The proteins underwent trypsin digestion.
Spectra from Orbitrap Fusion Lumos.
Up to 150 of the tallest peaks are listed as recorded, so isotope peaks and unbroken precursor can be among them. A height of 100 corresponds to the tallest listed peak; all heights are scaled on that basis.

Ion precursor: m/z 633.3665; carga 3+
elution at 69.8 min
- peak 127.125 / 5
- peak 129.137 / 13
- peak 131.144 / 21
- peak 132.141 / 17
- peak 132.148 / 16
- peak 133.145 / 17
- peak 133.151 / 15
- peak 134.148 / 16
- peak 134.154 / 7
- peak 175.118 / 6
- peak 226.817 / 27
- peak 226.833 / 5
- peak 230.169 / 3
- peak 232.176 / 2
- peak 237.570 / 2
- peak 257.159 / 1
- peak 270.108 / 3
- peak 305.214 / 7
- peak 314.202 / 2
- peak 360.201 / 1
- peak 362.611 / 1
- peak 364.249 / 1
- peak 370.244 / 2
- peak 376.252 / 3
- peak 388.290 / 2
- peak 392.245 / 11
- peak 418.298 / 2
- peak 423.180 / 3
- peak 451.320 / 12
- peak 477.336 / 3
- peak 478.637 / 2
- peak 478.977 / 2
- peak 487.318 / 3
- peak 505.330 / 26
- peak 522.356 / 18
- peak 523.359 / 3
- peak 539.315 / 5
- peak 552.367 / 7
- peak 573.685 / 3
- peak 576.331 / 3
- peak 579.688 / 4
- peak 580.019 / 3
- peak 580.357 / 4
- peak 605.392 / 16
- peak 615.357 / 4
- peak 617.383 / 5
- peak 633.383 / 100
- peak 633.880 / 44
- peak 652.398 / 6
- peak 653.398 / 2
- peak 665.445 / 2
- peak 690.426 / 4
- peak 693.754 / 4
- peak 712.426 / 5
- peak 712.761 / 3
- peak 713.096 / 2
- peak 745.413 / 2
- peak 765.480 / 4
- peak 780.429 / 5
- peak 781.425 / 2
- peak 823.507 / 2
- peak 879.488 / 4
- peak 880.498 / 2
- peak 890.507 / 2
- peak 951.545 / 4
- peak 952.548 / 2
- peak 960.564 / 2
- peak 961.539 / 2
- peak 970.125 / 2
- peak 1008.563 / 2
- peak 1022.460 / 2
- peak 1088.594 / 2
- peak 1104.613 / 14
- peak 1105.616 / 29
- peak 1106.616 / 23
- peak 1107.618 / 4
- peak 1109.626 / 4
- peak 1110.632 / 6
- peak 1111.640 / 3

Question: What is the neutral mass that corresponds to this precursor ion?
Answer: 1897.078 Da. Working: subtract the proton mass 1.00728 from the m/z, then multiply by 3.

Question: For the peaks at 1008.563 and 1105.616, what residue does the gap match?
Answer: The separation is 97.053, consistent with proline (P) at residue mass 97.053.

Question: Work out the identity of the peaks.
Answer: 451.32 [y(1)] | 522.36 [y(2)] | 376.25 [b(1)] | 539.32 [b(2)] | 652.40 [b(3)] | 765.48 [b(4)] | 951.55 [b(6)] | 1008.56 [b(7)] | 1105.62 [b(8)] | 505.33 [y(2)-NH3] | 270.11 [internal GPD] | 305.21 [cleaved tag] | 127.13 [reporter] | 129.14 [reporter] | 131.14 [reporter] | 132.14 [reporter] | 132.15 [reporter] | 133.15 [reporter] | 133.15 [reporter] | 134.15 [reporter] | 134.15 [reporter] | 523.36 [y(2) M+1] | 653.40 [b(3) M+1] | 952.55 [b(6) M+1] | 1106.62 [b(8) M+1] | 1107.62 [b(8) M+2]

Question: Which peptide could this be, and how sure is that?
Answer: (+304.21)-AYILGEGPDGVAK(+304.21), 99%
Another precursor seems to contribute: (+304.21)-AAEFGVLVR, charge 2, m/z 633.38; its peaks: 175.12 [y(1)] | 576.33 [b(3)] | 690.43 [y(6)] | 879.49 [b(6)] | 890.51 [y(8)]